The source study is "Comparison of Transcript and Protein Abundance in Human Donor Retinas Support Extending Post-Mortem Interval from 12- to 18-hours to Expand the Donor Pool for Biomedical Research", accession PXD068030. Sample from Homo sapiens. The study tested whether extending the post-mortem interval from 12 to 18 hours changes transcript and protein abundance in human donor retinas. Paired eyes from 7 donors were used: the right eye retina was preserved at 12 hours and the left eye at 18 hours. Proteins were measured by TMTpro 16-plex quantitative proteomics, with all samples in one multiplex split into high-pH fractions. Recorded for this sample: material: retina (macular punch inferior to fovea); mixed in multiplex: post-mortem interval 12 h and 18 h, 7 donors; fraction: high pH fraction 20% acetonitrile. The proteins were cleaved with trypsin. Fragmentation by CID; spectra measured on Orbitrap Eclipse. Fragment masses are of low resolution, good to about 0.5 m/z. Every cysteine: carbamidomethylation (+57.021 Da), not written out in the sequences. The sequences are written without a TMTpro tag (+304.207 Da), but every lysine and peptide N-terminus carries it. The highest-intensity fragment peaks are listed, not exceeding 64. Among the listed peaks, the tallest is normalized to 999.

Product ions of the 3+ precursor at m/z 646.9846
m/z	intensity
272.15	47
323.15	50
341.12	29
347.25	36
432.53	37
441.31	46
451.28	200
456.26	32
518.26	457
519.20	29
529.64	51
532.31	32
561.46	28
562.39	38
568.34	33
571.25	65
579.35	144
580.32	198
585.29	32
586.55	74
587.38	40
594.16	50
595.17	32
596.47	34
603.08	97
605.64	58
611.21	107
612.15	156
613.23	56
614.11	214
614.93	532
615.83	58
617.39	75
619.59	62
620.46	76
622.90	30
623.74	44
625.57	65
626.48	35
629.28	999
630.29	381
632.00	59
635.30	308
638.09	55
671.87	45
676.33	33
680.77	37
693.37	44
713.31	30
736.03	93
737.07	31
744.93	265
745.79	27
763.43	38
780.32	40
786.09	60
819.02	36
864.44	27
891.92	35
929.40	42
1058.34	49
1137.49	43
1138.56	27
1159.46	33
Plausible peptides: {"TCM[+15.9949]SEETSNQK": "90%"}
Modifications: oxidation on M3
Monoisotopic mass: 1937.9320 Da
Precursor error: -0.0 ppm
Intensity explained: 31%
Backbone bonds with an ion: 7 of 10
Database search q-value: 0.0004
Protein match: Vascular endothelial zinc finger 1 (VEZF1, Q14119)
Measured neutral mass: 1937.932 Da
Order taken from the database: T1-M3, S4-E5
Ions assigned:
ion	m/z
y5++	441.31
y1	451.28
y2	579.35
b7++	580.32
y8++	614.11
b8-H2O++	614.93
y3	693.37
b3	713.31
b10-H2O++	736.03
b10++	744.93
y4-NH3	763.43
y4	780.32
b5	929.40
b6	1058.34
b7	1159.46